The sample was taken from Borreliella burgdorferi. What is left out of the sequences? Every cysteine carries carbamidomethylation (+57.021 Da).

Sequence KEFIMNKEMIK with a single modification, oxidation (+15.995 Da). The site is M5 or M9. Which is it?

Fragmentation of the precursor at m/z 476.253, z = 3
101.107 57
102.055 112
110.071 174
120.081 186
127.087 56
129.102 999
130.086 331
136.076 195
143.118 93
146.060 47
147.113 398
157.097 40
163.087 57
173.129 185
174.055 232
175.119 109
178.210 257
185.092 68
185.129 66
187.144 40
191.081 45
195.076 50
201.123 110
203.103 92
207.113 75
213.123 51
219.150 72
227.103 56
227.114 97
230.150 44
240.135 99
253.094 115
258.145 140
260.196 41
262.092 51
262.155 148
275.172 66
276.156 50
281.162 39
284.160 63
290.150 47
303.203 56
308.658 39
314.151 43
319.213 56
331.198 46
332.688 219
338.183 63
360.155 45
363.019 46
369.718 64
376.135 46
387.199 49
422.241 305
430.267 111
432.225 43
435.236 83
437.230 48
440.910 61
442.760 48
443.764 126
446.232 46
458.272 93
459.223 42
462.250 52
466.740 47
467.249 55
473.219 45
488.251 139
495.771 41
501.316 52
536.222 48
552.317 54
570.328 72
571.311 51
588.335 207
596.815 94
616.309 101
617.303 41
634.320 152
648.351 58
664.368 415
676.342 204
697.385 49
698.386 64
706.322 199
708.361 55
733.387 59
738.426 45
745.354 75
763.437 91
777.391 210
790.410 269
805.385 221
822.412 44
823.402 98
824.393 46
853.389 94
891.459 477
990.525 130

M9 carries the modification: KEFIMNKEM(ox)IK. Take y5^2+ at 332.688 and y5 at 664.368: this evidence fits M9 and not M5.

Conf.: probable
Ions assigned: y1-H2O = 129.10, b7 = 891.46, y5 = 664.37, y1 = 147.11, y1-NH3 = 130.09, y5^2+ = 332.69, imm(F) = 120.08, b2 = 258.15, imm(E) = 102.06, b2-H2O = 240.14, b3^2+ = 203.10, b6-H2O = 745.35, a1 = 101.11, b3-H2O = 387.20, b7-H2O^2+ = 437.23, b7^2+ = 446.23, a2 = 230.15, y2 = 260.20